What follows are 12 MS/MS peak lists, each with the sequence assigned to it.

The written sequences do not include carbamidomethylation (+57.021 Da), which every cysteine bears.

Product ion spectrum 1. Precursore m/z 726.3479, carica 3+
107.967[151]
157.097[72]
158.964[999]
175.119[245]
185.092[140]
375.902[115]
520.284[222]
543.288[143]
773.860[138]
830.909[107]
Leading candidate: SPTTMIYNDDKRPDGVPDR (prob. 90%)
Precursor mass error: -0.0 ppm; Share of listed intensity explained: 41%; Protein match: Ig-like domain-containing protein (AC109901.2, D3ZE07); Taxon: Rattus norvegicus
Fragment ions: a2 157.097; y1 175.119; b2 185.092; y9++ 520.284; y5 543.288; y13++ 773.860

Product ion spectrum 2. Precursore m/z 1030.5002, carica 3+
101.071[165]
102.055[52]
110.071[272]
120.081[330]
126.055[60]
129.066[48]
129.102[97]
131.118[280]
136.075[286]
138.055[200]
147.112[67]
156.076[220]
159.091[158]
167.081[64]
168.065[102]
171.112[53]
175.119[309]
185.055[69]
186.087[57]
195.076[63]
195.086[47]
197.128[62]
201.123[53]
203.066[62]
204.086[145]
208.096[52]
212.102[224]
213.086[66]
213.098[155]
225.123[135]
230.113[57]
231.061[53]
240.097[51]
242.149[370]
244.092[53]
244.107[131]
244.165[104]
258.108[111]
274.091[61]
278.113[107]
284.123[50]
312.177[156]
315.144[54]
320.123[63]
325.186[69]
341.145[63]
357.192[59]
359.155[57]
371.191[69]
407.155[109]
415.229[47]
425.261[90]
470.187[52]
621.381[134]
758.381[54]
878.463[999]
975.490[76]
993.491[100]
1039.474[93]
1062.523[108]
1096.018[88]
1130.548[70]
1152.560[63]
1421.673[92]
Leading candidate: LQETAGWLLGQQLDDGSFHDPCPVIHR (prob. 99%)
Precursor mass error: -1.2 ppm; Share of listed intensity explained: 64%
Fragment ions: imm Q 101.071; imm E 102.055; imm H 110.071; imm F 120.081; internal AG 129.066; imm W 159.091; internal LG 171.112; y1 175.119; internal GQ 186.087; internal PV 197.128; internal DD-CO 203.066; internal TAG-H2O 212.102; internal DP 213.086; b2-NH3 225.123; internal TAG 230.113; internal DD 231.061; internal QE-H2O 240.097; b2 242.149; internal GW 244.107; internal QE 258.108; y2 312.177; internal AGW 315.144; internal QET-H2O 341.145; internal GWL 357.192; internal QET 359.155; b3 371.191; internal DGSF 407.155; y3 425.261; y5 621.381; y7 878.463; y8 993.491; y18++ 1039.474; y19++ 1096.018; y9 1130.548; y20++ 1152.560; y12 1421.673

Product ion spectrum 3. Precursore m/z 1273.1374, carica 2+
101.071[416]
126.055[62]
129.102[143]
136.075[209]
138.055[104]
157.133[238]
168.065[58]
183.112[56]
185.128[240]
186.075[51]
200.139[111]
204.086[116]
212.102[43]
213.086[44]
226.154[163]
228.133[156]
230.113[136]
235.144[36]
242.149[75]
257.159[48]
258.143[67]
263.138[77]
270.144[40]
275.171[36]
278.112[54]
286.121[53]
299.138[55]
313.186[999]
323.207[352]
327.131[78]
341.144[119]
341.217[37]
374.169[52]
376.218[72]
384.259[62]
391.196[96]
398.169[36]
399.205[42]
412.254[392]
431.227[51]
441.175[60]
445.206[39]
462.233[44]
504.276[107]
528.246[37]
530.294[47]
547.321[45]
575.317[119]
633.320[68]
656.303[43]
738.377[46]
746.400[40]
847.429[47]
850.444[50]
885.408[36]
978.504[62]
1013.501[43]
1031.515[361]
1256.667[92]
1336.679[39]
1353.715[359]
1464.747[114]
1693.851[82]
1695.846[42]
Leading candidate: AIQVYYNPDQPPKPGMIEGATQK (prob. 99%)
Precursor mass error: -3.1 ppm; Share of listed intensity explained: 86%; Protein match: Fibrinogen gamma chain (Fgg, P02680); Taxon: Rattus norvegicus
Fragment ions: imm Q 101.071; y1-H2O 129.102; imm Y 136.075; a2 157.133; b2 185.128; internal QV-CO 200.139; internal NP 212.102; internal PD 213.086; internal PK 226.154; internal QV 228.133; internal TQ 230.113; internal VY-CO 235.144; internal IQ 242.149; y2-H2O 257.159; y2-NH3 258.143; internal VY 263.138; y2 275.171; internal YN 278.112; internal PGM 286.121; internal YY-CO 299.138; b3 313.186; internal PPK 323.207; internal YY 327.131; internal PDQ 341.144; internal IQV 341.217; y3 376.218; a4 384.259; internal QVY 391.196; internal PGMI 399.205; b4 412.254; internal YYN 441.175; y5 504.276; internal PGMIE 528.246; a5 547.321; b5 575.317; y6 633.320; b6 738.377; y7 746.400; y16++ 847.429; y10-H2O 1013.501; y10 1031.515; y12 1256.667; y13-NH3 1336.679; y13 1353.715; y14-NH3 1464.747; y16 1693.851

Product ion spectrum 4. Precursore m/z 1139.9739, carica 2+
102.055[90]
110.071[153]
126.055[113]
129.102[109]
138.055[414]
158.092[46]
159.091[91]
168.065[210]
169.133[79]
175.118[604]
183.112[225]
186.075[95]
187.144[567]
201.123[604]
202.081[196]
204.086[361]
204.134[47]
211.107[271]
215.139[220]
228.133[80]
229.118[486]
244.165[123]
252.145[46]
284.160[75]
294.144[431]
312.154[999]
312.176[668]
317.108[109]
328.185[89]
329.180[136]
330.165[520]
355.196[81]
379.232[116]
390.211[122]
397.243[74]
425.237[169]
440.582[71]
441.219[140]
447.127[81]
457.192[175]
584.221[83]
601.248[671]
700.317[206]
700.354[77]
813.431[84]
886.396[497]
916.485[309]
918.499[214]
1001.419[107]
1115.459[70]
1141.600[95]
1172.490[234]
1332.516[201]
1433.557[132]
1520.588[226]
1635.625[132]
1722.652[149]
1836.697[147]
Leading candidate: EVTINSDSTCGNDWVCEHR (prob. 99%)
Precursor mass error: -2.0 ppm; Share of listed intensity explained: 70%
Fragment ions: a1 102.055; imm H 110.071; y1-NH3 158.092; imm W 159.091; y1 175.118; internal TI-CO 187.144; a2 201.123; internal NS 202.081; b2-H2O 211.107; internal TI 215.139; internal IN 228.133; b2 229.118; b3-H2O 312.154; y2 312.176; internal NSD 317.108; internal TIN 329.180; b3 330.165; b4-H2O 425.237; y3 441.219; internal CGND 447.127; y4-NH3 584.221; y4 601.248; y5 700.317; y6 886.396; y7 1001.419; y8 1115.459; y9 1172.490; y10 1332.516; y11 1433.557; y12 1520.588; y13 1635.625; y14 1722.652; y15 1836.697

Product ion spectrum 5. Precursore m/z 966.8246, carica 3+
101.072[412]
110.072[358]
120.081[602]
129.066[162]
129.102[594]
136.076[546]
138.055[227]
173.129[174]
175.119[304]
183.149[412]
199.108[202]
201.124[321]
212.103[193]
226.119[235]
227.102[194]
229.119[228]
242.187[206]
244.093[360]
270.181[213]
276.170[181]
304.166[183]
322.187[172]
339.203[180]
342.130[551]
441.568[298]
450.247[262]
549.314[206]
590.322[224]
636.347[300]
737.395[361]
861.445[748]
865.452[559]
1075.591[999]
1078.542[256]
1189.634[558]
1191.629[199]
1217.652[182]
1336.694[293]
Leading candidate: KDEGAYTLTVIDQQFNPIQTSVQFR (prob. 99%)
Precursor mass error: -1.4 ppm; Share of listed intensity explained: 64%; Protein match: CEA cell adhesion molecule 4 (Ceacam4, F7FL34); Taxon: Rattus norvegicus
Fragment ions: imm Q 101.072; imm F 120.081; internal GA 129.066; imm Y 136.076; internal TV-CO 173.129; y1 175.119; internal TV 201.124; internal NP 212.103; b2-H2O 226.119; b2-NH3 227.102; internal ID 229.119; internal DQ 244.093; y2 322.187; internal PIQ 339.203; y3 450.247; y4 549.314; y5 636.347; y6 737.395; y7 865.452; y9 1075.591; b10 1078.542; y10 1189.634; b11 1191.629; y11 1336.694

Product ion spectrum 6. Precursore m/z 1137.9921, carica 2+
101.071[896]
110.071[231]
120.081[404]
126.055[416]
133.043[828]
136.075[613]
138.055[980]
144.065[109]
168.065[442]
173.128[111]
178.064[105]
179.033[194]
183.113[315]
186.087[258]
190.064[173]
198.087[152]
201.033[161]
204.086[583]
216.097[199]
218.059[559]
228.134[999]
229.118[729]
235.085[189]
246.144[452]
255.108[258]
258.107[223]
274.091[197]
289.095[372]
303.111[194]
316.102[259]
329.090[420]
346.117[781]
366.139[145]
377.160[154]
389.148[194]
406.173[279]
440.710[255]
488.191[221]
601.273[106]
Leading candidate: AACGQLNDFLQEYSSQGCQV (prob. 90%)
Precursor mass error: +0.7 ppm; Share of listed intensity explained: 50%
Fragment ions: imm Q 101.071; imm F 120.081; imm C(cam) 133.043; imm Y 136.075; y2-H2O 228.134; y2-NH3 229.118; y2 246.144; internal ACG 289.095; b3 303.111; internal CGQ 346.117; y3-NH3 389.148; y3 406.173; b5 488.191; b6 601.273

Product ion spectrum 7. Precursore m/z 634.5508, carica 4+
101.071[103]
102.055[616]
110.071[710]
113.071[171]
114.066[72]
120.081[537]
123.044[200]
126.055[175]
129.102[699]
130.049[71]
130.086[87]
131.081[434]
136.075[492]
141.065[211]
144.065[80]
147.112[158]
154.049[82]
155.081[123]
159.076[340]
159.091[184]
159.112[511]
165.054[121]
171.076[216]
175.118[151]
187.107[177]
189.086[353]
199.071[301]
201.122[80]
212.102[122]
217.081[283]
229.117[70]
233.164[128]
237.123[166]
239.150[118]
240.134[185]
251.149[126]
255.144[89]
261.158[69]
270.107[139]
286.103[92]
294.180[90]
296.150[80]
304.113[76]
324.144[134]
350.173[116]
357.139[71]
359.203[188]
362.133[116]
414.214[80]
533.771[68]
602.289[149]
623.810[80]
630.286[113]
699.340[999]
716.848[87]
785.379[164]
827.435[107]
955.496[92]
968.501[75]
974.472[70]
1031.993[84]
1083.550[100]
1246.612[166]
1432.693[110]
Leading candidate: ASESVDTYLHWYQQKPNESPR (prob. 99%)
Precursor mass error: -3.4 ppm; Share of listed intensity explained: 67%; Protein match: Ig-like domain-containing protein (ENSRNOG00000064789, A0A8I6AHF2); Taxon: Rattus norvegicus
Fragment ions: imm Q 101.071; imm E 102.055; imm H 110.071; a2 131.081; imm Y 136.075; b2-H2O 141.065; b2 159.076; imm W 159.091; internal SV-CO 159.112; y1 175.118; internal SV 187.107; internal SE-CO 189.086; internal SE-H2O 199.071; internal PN 212.102; internal SE 217.081; internal LH 251.149; y2-NH3 255.144; b3-H2O 270.107; internal SES-H2O 286.103; internal HW-CO 296.150; internal SES 304.113; internal HW 324.144; y6++ 350.173; b4-H2O 357.139; y3 359.203; internal YLH 414.214; y9-NH3++ 533.771; y5 602.289; y10++ 623.810; y6 699.340; y11++ 716.848; y12++ 785.379; y7 827.435; y8 955.496; y9 1083.550; y10 1246.612; y11 1432.693

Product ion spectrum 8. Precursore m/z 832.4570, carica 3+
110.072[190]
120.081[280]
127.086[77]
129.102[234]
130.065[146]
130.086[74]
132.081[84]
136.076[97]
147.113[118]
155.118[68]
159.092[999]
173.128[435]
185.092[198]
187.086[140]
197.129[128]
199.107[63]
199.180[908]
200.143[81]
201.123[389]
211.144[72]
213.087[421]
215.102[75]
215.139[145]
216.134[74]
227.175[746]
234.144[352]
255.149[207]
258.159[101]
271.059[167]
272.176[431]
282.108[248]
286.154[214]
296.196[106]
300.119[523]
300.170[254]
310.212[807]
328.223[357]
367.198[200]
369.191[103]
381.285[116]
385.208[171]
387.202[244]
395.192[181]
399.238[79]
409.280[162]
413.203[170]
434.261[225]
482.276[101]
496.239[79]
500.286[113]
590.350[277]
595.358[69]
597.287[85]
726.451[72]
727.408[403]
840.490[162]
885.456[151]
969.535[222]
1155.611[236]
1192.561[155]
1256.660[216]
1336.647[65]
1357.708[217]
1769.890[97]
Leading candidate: LLTVWLPDSLTTWEIHGVSLSK (prob. 99%)
Precursor mass error: +0.8 ppm; Share of listed intensity explained: 81%
Fragment ions: imm H 110.072; y1-H2O 129.102; y1-NH3 130.086; y1 147.113; imm W 159.092; internal TV-CO 173.128; internal PD-CO 185.092; internal LT-H2O 197.129; a2 199.180; internal TV 201.123; internal LP 211.144; internal PD 213.087; internal LT 215.139; y2-H2O 216.134; b2 227.175; y2 234.144; y5-H2O++ 258.159; internal WL-CO 272.176; internal PDS-H2O 282.108; internal VW 286.154; internal PDS 300.119; internal WL 300.170; b3-H2O 310.212; b3 328.223; internal TVW-H2O 369.191; internal TVW 387.202; internal VWL 399.238; b4-H2O 409.280; internal LPDS 413.203; y4 434.261; internal LTVW 500.286; y6 590.350; b5-H2O 595.358; b6 726.451; y7 727.408; y8 840.490; y16++ 885.456; y9 969.535; y10 1155.611; y11 1256.660; y12 1357.708; y16 1769.890

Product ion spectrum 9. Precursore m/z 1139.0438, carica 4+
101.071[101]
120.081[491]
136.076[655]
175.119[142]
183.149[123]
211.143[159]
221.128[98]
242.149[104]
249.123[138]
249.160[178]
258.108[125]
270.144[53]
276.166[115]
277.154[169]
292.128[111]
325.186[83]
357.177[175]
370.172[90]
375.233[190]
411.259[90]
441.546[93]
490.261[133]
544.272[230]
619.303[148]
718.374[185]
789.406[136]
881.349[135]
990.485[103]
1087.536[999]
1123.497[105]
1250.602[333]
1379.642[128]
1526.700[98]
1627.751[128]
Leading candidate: IYEDSDSALQLQDFYQEVANPLLSSVTFEYPSNAVEDVTR (prob. 90%)
Precursor mass error: +0.3 ppm; Share of listed intensity explained: 96%; Protein match: Inter alpha-trypsin inhibitor, heavy chain 4 (Itih4, F7EYF5); Taxon: Rattus norvegicus
Fragment ions: imm Q 101.071; imm F 120.081; imm Y 136.076; y1 175.119; internal PL-CO 183.149; internal PL 211.143; internal TF-CO 221.128; internal LQ 242.149; internal TF 249.123; a2 249.160; internal QE 258.108; y2 276.166; b2 277.154; internal YQ 292.128; internal NPL 325.186; internal LQD 357.177; internal PSNA 370.172; y3 375.233; internal PLLS 411.259; y4 490.261; y10++ 544.272; y5 619.303; y6 718.374; y7 789.406; b8 881.349; y9 990.485; y10 1087.536; y11 1250.602; y12 1379.642; y13 1526.700; y14 1627.751

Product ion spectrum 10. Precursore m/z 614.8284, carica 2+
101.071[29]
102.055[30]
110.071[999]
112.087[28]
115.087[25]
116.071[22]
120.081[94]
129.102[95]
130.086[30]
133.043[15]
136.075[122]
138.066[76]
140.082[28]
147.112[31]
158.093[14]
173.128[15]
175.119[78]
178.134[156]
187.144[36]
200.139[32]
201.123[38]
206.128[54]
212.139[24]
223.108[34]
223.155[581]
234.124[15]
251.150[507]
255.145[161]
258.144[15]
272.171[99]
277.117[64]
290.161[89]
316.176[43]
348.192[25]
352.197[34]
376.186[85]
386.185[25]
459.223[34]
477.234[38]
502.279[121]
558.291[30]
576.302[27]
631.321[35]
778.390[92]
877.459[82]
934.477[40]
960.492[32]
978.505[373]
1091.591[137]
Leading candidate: HLTVFEVMPR (prob. 99%)
Precursor mass error: -0.9 ppm; Share of listed intensity explained: 77%
Fragment ions: imm E 102.055; imm H 110.071; imm R-NH3 112.087; imm F 120.081; y1-NH3 158.093; internal TV-CO 173.128; y1 175.119; internal TV 201.123; a2 223.155; b2 251.150; y2-NH3 255.145; y2 272.171; internal FE 277.117; internal TVF 348.192; b3 352.197; internal VFE 376.186; y3-NH3 386.185; internal TVFE 477.234; y4 502.279; y5 631.321; y6 778.390; y7 877.459; y8-H2O 960.492; y8 978.505; y9 1091.591

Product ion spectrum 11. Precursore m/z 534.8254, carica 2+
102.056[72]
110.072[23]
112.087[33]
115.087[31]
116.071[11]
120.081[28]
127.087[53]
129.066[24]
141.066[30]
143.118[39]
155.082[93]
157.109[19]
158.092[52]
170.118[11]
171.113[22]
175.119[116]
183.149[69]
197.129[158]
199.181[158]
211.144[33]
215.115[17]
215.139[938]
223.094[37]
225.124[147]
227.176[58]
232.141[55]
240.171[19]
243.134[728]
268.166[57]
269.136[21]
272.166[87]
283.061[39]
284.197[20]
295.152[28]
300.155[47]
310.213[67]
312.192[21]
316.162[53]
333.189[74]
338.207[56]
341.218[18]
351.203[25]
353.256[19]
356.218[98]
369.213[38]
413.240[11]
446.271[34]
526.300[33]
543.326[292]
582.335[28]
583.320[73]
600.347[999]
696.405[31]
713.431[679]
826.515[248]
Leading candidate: ELIIGPLTGR (prob. 99%)
Precursor mass error: +2.2 ppm; Share of listed intensity explained: 90%; Protein match: Common salivary protein 1, isoform CRA_a (Csap1, A6HCN7); Taxon: Rattus norvegicus
Fragment ions: a1 102.056; imm R-NH3 112.087; internal GP-CO 127.087; internal IG-CO 143.118; internal GP 155.082; y1-H2O 157.109; y1-NH3 158.092; internal IG 171.113; y1 175.119; internal PL-CO 183.149; internal LI-CO 199.181; internal PL 211.144; y2-NH3 215.115; a2 215.139; b2-H2O 225.124; internal LI 227.176; y2 232.141; b2 243.134; internal IGP 268.166; y5++ 272.166; internal IIG 284.197; internal PLT 312.192; y3-NH3 316.162; y3 333.189; b3-H2O 338.207; b3 356.218; internal GPLT 369.213; y4 446.271; y5-NH3 526.300; y5 543.326; y6-H2O 582.335; y6-NH3 583.320; y6 600.347; y7-NH3 696.405; y7 713.431; y8 826.515

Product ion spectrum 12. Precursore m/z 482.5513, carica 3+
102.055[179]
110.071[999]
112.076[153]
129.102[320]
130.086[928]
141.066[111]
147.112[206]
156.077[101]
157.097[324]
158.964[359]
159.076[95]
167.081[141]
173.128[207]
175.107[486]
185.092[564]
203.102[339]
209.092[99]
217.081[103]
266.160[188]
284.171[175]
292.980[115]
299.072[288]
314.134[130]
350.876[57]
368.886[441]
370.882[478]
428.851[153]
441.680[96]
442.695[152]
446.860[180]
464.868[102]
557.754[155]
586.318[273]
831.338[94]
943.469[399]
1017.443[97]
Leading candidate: TTEPSEEHNHHK (prob. 90%)
Precursor mass error: -0.7 ppm; Share of listed intensity explained: 52%; Protein match: Selenoprotein P (Selenop, P25236); Taxon: Rattus norvegicus
Fragment ions: imm E 102.055; imm H 110.071; y1-H2O 129.102; y1-NH3 130.086; y1 147.112; a2 175.107; b2-H2O 185.092; b2 203.102; internal SE 217.081; y2-H2O 266.160; y2 284.171; b3-H2O 314.134; y9++ 557.754; y8 1017.443

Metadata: The sample was prepared from Rattus norvegicus. The protease used was trypsin.